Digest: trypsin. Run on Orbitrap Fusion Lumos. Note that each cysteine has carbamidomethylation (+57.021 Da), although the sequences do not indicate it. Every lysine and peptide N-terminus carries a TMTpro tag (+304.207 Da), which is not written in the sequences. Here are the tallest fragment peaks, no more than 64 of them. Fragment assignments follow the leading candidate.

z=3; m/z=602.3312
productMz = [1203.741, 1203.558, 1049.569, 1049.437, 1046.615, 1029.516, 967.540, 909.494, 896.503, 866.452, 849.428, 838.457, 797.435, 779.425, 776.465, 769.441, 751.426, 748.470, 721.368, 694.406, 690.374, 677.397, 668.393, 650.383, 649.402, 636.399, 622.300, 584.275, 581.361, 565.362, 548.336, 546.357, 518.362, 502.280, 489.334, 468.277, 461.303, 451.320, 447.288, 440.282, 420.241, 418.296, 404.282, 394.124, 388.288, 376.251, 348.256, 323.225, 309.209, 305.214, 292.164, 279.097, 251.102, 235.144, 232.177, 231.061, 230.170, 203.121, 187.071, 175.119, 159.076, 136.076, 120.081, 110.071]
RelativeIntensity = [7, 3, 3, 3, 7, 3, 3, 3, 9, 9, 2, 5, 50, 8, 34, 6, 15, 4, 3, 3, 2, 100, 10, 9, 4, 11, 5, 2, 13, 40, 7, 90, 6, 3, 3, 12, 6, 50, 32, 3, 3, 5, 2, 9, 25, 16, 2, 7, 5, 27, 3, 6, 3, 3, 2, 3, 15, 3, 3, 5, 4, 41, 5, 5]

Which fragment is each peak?
y1 at 451.320, y2 at 565.362, y3 at 636.399, y4 at 751.426, y5 at 866.452, y6 at 1029.516, b1 at 376.251, b2 at 447.288, b3 at 546.357, b4 at 677.397, b5 at 776.465, y2-NH3 at 548.336, y5-NH3 at 849.428, a1 at 348.256, a3 at 518.362, a4 at 649.402, a5 at 748.470, internal DA-CO at 159.076, internal DA at 187.071, internal DD at 231.061, internal YD-CO at 251.102, internal YD at 279.097, internal YDD at 394.124, imm Y at 136.076, tag ion at 305.214

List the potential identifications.
AAVMVYDDANK (99%)
Likely interfering peptide: YLSEVASGENK, charge 3, m/z 602.34; its peaks: b2 at 581.361, b3 at 668.393, y3 at 694.406, b4 at 797.435, y5 at 838.457, b5 at 896.503, y6 at 909.494, b6 at 967.540